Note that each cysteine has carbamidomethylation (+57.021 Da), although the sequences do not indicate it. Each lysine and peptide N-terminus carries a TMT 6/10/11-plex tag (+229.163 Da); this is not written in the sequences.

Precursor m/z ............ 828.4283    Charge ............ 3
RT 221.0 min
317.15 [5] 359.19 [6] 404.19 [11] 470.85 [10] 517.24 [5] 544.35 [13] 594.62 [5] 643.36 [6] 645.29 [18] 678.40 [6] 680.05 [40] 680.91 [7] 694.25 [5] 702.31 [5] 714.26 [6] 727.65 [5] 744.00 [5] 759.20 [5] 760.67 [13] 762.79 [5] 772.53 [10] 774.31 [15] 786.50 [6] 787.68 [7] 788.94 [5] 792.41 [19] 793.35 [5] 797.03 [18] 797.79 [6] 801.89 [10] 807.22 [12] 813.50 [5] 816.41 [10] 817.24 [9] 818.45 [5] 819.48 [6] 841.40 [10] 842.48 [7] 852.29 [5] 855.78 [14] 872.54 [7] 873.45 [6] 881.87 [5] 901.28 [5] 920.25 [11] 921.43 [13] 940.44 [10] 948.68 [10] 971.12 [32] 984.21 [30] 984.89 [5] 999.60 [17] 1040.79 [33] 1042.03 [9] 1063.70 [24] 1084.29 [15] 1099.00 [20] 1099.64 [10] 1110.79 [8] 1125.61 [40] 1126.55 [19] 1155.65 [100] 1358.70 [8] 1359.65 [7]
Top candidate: TVYTFVGQPECVVEGALSAAR (very strong, 99%)
Modifications: only the fixed ones; Molecular formula: C107[13C]4H176N27[15N]O34S; Monoisotopic mass: 2482.2729 Da; Bond coverage: 11 of 20; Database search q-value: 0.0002; Taxon: Rattus norvegicus; Measured neutral mass: 2482.263 Da
Annotation:
317.15 [5](y3) 359.19 [6](unknown) 404.19 [11](y4) 470.85 [10](b6^2) 517.24 [5](y5) 544.35 [13](unknown) 594.62 [5](unknown) 643.36 [6](unknown) 645.29 [18](y7) 678.40 [6](unknown) 680.05 [40](y13^2) 680.91 [7](unknown) 694.25 [5](b4) 702.31 [5](unknown) 714.26 [6](unknown) 727.65 [5](unknown) 744.00 [5](y14^2) 759.20 [5](unknown) 760.67 [13](unknown) 762.79 [5](unknown) 772.53 [10](y15^2) 774.31 [15](y8) 786.50 [6](unknown) 787.68 [7](unknown) 788.94 [5](unknown) 792.41 [19](unknown) 793.35 [5](unknown) 797.03 [18](b12-18^2) 797.79 [6](unknown) 801.89 [10](unknown) 807.22 [12](unknown) 813.50 [5](unknown) 816.41 [10](unknown) 817.24 [9](unknown) 818.45 [5](unknown) 819.48 [6](unknown) 841.40 [10](b5) 842.48 [7](b5 13C) 852.29 [5](unknown) 855.78 [14](b13^2) 872.54 [7](unknown) 873.45 [6](unknown) 881.87 [5](unknown) 901.28 [5](unknown) 920.25 [11](b14^2) 921.43 [13](unknown) 940.44 [10](b6) 948.68 [10](b15^2) 971.12 [32](unknown) 984.21 [30](b16^2) 984.89 [5](unknown) 999.60 [17](unknown) 1040.79 [33](b17^2) 1042.03 [9](unknown) 1063.70 [24](unknown) 1084.29 [15](b18^2) 1099.00 [20](unknown) 1099.64 [10](unknown) 1110.79 [8](unknown) 1125.61 [40](b8) 1126.55 [19](b8 13C) 1155.65 [100](unknown) 1358.70 [8](y13) 1359.65 [7](y13 13C)

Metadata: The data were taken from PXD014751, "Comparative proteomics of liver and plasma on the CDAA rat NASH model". The biological source of the sample is Rattus norvegicus. Rats were fed a choline-deficient L-amino acid-defined (CDAA) diet with cholesterol to induce NASH or a choline-supplemented (CSAA) control diet, and liver and plasma were profiled by TMT proteomics at 12 weeks to find fibrosis-predictive plasma biomarkers. Healthy and diseased animals were distributed equally across TMT plexes, and the results were integrated with liver RNA-Seq and histology. Sample conditions: strain: Han Wistar (RjHan:WI); time: 12 weeks on diet; diet: CDAA and CSAA animals mixed in one TMT plex. Digestion was done with trypsin. Note that the data were acquired on Orbitrap Fusion Lumos with CID fragmentation. Fragment tolerance: 0.5 m/z.